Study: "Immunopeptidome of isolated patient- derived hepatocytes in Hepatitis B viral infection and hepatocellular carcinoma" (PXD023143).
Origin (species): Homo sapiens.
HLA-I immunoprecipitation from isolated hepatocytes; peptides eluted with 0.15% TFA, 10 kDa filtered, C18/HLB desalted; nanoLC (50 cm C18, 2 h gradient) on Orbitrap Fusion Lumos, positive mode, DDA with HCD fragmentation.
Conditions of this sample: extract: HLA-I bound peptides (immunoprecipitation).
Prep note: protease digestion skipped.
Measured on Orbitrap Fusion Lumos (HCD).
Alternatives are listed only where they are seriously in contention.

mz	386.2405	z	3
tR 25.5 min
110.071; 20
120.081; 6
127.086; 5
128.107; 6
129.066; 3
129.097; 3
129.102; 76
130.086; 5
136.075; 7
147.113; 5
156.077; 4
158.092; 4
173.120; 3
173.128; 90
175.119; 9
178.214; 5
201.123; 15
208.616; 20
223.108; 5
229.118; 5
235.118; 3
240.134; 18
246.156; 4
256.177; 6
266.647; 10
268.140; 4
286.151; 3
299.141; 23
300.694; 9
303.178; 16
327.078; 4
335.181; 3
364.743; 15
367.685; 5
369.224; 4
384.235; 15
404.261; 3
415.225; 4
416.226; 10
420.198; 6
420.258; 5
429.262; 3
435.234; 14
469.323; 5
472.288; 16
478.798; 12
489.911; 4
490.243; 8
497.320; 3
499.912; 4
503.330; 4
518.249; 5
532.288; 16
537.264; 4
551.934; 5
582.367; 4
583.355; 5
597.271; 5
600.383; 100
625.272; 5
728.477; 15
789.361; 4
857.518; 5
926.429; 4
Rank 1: SIVEKPVTRK
Assignment confidence: 99%
Modified residues: none
Formula: C51H93N15O15
Calculated mass: 1155.6976 Da
Mass error: +1.8 ppm
Intensity explained: 52%
Backbone bonds with an ion: 7 of 9
Neutral mass: 1155.700 Da
Identified fragments: {"y5": 600.38, "a2": 173.13, "y1-H2O": 129.10, "y6 2+": 364.74, "y6": 728.48, "b2": 201.12, "y8 2+": 478.80, "y5 2+": 300.69, "y1-NH3": 130.09, "y5-NH3": 583.36, "y7": 857.52, "y1": 147.11, "y7-H2O 2+": 420.26, "internal VE": 229.12, "y5-H2O": 582.37, "y4": 503.33, "y7 2+": 429.26, "y3": 404.26}